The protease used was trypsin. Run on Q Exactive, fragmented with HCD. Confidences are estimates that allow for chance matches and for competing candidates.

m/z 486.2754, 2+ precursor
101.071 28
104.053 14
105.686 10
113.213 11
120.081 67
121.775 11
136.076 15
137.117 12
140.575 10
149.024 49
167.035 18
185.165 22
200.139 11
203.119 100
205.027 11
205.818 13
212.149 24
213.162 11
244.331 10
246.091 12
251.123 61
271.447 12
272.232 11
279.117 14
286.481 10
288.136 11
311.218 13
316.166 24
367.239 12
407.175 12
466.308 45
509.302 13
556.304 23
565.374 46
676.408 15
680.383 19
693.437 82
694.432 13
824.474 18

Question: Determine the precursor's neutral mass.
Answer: 970.536 Da; that is (m/z − 1.00728) times 2.

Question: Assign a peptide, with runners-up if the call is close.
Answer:
1. FMQVVVSR(+6) 99%

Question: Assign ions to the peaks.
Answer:
  101.071 immonium Q
  104.053 immonium M
  120.081 immonium F
  251.123 a2
  279.117 b2
  367.239 y3
  407.175 b3
  466.308 y4
  565.374 y5
  676.408 y6-NH3
  693.437 y6
  824.474 y7

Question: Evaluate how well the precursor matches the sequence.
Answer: The error is -0.3 ppm relative to the theoretical m/z of 486.2756.

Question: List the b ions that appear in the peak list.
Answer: b2 and b3.

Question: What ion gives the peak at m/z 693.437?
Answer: Identity of m/z 693.437: y6 - the last 6 residues (QVVVSR), charge 1+.

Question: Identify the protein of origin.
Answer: Hepatocyte growth factor receptor (MET, P08581), residues 462 to 469.